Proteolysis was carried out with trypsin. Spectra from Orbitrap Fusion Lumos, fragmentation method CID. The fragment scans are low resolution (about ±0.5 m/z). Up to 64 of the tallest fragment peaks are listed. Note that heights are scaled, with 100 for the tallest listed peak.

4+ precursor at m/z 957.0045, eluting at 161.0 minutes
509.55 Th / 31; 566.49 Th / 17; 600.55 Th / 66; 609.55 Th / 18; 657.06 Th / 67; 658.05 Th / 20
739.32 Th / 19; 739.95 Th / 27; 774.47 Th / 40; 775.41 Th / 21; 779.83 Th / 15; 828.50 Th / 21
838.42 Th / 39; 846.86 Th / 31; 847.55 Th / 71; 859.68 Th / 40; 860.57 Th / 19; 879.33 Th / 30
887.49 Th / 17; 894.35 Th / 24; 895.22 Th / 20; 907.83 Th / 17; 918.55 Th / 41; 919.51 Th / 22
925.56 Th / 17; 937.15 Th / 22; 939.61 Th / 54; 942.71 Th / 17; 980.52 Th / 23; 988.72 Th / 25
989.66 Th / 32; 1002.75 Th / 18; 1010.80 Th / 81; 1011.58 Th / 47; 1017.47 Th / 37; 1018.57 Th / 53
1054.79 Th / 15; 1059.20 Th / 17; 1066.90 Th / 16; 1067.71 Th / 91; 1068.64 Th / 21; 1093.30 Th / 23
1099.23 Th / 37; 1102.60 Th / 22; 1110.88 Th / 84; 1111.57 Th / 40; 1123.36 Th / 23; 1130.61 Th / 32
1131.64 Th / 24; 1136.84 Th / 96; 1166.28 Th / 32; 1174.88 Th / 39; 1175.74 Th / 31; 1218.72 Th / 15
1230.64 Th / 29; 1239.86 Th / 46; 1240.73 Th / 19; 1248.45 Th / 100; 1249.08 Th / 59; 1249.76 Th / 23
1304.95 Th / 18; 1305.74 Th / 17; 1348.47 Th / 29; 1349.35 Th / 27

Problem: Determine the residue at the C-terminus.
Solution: R, arginine.

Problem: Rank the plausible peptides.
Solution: [TMT6plex]-SITNDSAVLSLFQSINGMHPQLLELLNQLDER, confident, 99%

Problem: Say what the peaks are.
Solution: 774.47 -> y6, 887.49 -> y7, 859.68 -> y14^2, 1010.80 -> y17^2, 1110.88 -> y19^2, 1174.88 -> y20^2, 1248.45 -> y21^2, 1304.95 -> y22^2, 1348.47 -> y23^2, 937.15 -> y24^3, 1099.23 -> y29^3, 847.55 -> b6, 918.55 -> b7, 1017.47 -> b8, 1130.61 -> b9, 1054.79 -> b18^2, 1123.36 -> b19^2, 775.41 -> y6 iso1, 919.51 -> b7 iso1, 1131.64 -> b9 iso1

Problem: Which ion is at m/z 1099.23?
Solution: At m/z 1099.23 the ion is y29^3, which denotes the last 29 residues (NDSAVLSLFQSINGMHPQLLELLNQLDER), charge 3+.

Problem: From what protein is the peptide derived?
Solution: Hepatocyte growth factor-regulated tyrosine kinase substrate (HGS, O14964), residues 432 to 463.